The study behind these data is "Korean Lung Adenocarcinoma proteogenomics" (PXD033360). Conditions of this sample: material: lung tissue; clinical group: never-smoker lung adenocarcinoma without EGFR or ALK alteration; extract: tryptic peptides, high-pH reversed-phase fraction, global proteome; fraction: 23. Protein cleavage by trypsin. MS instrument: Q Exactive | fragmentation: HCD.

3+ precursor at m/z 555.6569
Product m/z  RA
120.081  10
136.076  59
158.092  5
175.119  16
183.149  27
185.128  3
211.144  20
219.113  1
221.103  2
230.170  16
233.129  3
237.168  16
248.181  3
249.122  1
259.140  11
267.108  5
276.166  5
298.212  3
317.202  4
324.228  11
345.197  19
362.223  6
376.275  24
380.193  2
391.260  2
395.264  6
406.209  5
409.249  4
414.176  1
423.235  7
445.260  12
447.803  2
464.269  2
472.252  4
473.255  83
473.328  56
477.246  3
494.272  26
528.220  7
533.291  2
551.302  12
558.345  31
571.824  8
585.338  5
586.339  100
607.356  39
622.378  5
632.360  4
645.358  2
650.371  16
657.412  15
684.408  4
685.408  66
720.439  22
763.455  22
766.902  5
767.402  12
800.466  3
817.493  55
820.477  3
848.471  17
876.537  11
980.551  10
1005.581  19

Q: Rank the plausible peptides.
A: (tmt)-DQLVYPLLAFTR - 0.99

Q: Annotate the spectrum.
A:
175.12	y1 +R
276.17	y2 +T
423.24	y3 +F
494.27	y4 +A
607.36	y5 +L
720.44	y6 +L
817.49	y7 +P
409.25	y7^2
980.55	y8 +Y
345.20	b1 +(tmt)-D
473.26	b2 +Q
586.34	b3 +L
685.41	b4 +V
848.47	b5 +Y
158.09	y1-NH3
259.14	y2-NH3
406.21	y3-NH3
477.25	y4-NH3
800.47	y7-NH3
317.20	a1
445.26	a2
558.35	a3
657.41	a4
820.48	a5
183.15	PL-CO internal
185.13	LA internal
211.14	PL internal
219.11	AF internal
249.12	FT internal
298.21	LLA internal
324.23	PLL internal
395.26	PLLA internal
120.08	imm F
136.08	imm Y
230.17	intact tag